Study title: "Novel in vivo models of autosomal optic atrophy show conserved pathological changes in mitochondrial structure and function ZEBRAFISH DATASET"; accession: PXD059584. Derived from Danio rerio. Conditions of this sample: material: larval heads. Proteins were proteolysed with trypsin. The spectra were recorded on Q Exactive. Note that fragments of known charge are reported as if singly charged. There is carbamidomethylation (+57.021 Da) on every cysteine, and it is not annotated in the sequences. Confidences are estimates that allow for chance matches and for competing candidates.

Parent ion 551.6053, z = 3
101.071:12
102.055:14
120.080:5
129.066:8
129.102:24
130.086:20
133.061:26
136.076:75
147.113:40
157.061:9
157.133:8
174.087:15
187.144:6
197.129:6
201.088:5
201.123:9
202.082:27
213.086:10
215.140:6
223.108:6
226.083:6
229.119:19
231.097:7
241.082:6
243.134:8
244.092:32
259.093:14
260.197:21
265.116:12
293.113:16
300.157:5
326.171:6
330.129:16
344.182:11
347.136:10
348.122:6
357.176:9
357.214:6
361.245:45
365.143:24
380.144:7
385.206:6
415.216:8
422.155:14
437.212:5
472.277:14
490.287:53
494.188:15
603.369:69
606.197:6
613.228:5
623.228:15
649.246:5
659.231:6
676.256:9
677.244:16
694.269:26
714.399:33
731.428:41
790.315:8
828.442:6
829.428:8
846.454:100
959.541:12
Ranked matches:
1. NSYEEALDQLETLK	0.50
2. NSYEEALDQLETIK	0.50
Interpreted peaks (top candidate): imm Q 101.071 | imm E 102.055 | y1-H2O 129.102 | y1-NH3 130.086 | imm Y 136.076 | y1 147.113 | a2 174.087 | TL-CO internal 187.144 | TL-H2O internal 197.129 | EA internal 201.088 | LD-CO internal 201.123 | b2 202.082 | ET-H2O internal 213.086 | TL internal 215.140 | LD internal 229.119 | ET internal 231.097 | EE-H2O internal 241.082 | LE internal 243.134 | DQ internal 244.092 | EE internal 259.093 | y2 260.197 | YE-CO internal 265.116 | YE internal 293.113 | ALD internal 300.157 | LET-H2O internal 326.171 | EEA internal 330.129 | LET internal 344.182 | b3-H2O 347.136 | b3-NH3 348.122 | LDQ internal 357.176 | y6-H2O++ 357.214 | y3 361.245 | b3 365.143 | SYE internal 380.144 | y7-NH3++ 415.216 | YEE internal 422.155 | y4-H2O 472.277 | y4 490.287 | b4 494.188 | y5 603.369 | b5-NH3 606.197 | b5 623.228 | b6-H2O 676.256 | b6-NH3 677.244 | b6 694.269 | y6-NH3 714.399 | y6 731.428 | y7-H2O 828.442 | y7-NH3 829.428 | y7 846.454 | y8 959.541